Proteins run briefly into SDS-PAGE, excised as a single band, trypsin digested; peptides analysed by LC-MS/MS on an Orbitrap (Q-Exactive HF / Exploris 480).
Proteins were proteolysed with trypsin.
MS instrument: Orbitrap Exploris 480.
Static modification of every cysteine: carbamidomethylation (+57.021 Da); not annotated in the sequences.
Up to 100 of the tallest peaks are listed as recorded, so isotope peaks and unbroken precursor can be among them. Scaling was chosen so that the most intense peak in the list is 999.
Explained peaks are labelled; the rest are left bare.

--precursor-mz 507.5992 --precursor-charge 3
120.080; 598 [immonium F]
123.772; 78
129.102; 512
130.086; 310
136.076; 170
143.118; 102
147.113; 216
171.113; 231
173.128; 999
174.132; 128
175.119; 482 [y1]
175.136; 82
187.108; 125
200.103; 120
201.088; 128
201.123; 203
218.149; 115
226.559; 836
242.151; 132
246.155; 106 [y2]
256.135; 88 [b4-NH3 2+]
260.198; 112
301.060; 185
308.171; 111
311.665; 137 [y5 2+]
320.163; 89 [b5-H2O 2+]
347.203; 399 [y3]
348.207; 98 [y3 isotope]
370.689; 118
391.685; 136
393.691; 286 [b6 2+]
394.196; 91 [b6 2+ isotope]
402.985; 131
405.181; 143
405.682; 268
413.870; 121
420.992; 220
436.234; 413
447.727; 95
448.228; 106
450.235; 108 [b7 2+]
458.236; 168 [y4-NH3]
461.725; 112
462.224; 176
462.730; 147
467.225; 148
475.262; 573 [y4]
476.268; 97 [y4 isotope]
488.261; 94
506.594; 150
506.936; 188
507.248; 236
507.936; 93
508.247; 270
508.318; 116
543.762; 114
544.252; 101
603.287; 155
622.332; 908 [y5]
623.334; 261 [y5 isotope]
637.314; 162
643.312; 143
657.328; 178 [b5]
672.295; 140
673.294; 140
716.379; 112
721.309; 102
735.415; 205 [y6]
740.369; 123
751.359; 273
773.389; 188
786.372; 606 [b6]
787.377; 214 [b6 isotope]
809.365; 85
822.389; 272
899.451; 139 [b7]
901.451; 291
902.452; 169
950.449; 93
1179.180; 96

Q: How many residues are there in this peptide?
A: It has 12 residues.

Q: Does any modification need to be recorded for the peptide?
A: No, none.

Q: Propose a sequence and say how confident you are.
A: KRQDEEIFQTAR
Match probability: 0.99

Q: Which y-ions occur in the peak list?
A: y1, y2, y3, y4, y5 and y6.